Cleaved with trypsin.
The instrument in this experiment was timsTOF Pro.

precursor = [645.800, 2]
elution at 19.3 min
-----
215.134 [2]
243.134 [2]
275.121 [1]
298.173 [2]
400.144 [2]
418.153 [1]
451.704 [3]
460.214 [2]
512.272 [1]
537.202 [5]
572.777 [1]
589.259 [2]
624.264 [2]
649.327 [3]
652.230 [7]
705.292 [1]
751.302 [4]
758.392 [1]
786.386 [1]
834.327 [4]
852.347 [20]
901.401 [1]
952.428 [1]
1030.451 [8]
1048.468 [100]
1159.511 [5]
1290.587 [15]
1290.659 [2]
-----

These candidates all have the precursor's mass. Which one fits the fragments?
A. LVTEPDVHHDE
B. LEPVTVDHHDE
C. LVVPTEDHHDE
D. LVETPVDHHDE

Answer B: LEPVTVDHHDE. b and y ions with a match: 4 for A, 8 for B, 4 for C and 5 for D.

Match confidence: 0.99
Fragment matches: 243.13 b2+ | 400.14 y3+ | 512.27 int(PVTVD) | 537.20 y4+ | 589.26 y10++ | 649.33 int(PVTVDH) | 652.23 y5+ | 751.30 y6+ | 852.35 y7+ | 1030.45 y9-H2O+ | 1048.47 y9+ | 1290.59 prec+